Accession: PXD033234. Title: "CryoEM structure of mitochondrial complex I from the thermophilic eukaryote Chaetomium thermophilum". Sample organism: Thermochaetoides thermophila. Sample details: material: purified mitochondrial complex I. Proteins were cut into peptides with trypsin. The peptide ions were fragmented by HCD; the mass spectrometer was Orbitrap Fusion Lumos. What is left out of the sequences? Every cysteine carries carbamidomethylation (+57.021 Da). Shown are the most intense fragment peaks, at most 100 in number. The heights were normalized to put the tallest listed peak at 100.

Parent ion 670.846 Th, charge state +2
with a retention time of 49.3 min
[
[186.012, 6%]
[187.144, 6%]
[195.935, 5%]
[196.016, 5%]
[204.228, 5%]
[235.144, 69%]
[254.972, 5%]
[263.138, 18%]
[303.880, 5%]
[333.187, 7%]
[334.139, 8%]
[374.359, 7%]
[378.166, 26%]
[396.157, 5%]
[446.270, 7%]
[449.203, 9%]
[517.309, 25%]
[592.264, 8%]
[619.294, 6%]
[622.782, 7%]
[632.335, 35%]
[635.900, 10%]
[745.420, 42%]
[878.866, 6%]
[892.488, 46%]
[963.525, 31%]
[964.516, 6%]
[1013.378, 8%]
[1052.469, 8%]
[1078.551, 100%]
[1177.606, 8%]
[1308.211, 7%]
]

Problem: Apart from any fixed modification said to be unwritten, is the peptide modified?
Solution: The answer is no.

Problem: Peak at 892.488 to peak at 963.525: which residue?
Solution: The peaks are 71.037 apart, matching alanine (A) with residue mass 71.037.

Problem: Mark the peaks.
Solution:
a2: 235.144
b2: 263.138
y3: 333.187
int(DAF): 334.139
b3: 378.166
y4: 446.270
b4: 449.203
y5: 517.309
y6: 632.335
y7: 745.420
y8: 892.488
y9: 963.525
y10: 1078.551

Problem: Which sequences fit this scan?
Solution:
  YVDAFLDALTGR (confidence 99%)

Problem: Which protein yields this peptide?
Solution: Putative mitochondrial translation system protein (CTHT_0066440, G0SGI4, Chaetomium thermophilum), residues 945 to 956.

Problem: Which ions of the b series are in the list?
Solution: b2, b3 and b4.